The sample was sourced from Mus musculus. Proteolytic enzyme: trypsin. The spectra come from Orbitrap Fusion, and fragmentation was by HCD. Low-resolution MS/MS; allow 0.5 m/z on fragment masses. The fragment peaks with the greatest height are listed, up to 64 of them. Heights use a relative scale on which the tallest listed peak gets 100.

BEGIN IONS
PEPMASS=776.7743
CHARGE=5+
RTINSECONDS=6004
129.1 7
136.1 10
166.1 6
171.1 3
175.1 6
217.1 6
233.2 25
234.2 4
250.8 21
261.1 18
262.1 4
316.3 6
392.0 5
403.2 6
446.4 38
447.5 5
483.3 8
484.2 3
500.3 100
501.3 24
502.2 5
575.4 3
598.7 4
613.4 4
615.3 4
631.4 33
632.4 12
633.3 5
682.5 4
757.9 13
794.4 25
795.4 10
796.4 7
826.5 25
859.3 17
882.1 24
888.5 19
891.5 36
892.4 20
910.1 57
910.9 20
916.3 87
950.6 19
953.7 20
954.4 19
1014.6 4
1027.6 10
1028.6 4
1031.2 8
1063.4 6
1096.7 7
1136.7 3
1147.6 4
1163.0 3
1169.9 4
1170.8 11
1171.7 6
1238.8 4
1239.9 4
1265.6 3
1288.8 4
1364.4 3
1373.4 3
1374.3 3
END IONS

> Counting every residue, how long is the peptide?
33 residues in total.

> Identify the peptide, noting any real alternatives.
TDSTGTHSLYTTYKDFELMFHVSTLLPYMPNNR 0.99

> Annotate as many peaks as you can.
136.1,Imm-Y
175.1,y1
217.1,b2
250.8,y4^2
316.3,y5^2
403.2,y3
446.4,y7^2
483.3,y4-NH3
484.2,y4-NH3+i
500.3,y4
501.3,y4+i
631.4,y5
632.4,y5+i
794.4,y6
795.4,y6+i
826.5,b21^3
859.3,b22^3
888.5,b23^3
891.5,y7
892.4,y7+i
910.1,b16^2
910.9,y15^2
1031.2,b18^2
1063.4,b10
1163.0,y19^2
1238.8,b21^2
1265.6,b12
1373.4,b24-H2O^2